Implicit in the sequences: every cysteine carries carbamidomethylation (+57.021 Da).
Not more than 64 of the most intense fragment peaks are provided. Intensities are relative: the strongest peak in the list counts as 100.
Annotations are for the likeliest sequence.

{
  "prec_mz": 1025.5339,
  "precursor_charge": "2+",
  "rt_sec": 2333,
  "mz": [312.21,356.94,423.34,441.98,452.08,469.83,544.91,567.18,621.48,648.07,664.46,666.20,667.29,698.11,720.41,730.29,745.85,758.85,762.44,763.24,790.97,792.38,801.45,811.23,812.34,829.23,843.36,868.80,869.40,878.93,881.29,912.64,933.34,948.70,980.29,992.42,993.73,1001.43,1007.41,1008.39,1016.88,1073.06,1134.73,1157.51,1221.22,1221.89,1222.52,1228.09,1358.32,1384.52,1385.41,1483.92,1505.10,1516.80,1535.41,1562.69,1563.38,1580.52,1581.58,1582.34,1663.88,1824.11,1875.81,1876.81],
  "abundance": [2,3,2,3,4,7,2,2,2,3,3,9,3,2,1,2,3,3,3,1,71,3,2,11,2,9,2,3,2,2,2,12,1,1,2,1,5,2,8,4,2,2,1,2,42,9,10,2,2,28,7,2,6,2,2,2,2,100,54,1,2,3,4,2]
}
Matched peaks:
1580.52: y13+
790.97: y13++
1581.58: y13+ 13C
1221.22: y10+
1384.52: y11+
912.64: y16++
811.23: b8-H2O+
829.23: b8+
666.20: b7+
1385.41: y11+ 13C
1875.81: b17+
452.08: b5-H2O+
868.80: y15++
441.98: a5+
648.07: b7-H2O+
667.29: b7+ 13C
801.45: a8+
544.91: y4+
812.34: b8-H2O+ 13C
567.18: b6+
1876.81: b17+ 13C
Interpretation: ILSGVPVYPM(ox)SDMVEQLR
Confidence: 0.70
Not ruled out: ILSGVPVYPMSDM(ox)VEQLR (prob. 0.20)
The peaks do not settle the modification site.
Source protein: Redox-sensing transcriptional repressor Rex (rex, A0A2T5I8B5)
Neutral mass: 2049.053 Da

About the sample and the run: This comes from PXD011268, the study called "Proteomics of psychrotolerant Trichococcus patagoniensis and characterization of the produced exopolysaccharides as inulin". Species of origin: Trichococcus patagoniensis. The sample: strain: DSM 18806T; material: cells; treatment: growth at 30 °C; extract: French press lysate, in-gel tryptic digest; fraction: gel slice d. Digest: trypsin. Instrument = LTQ Orbitrap; fragmentation = CID. Fragment tolerance: 0.5 m/z.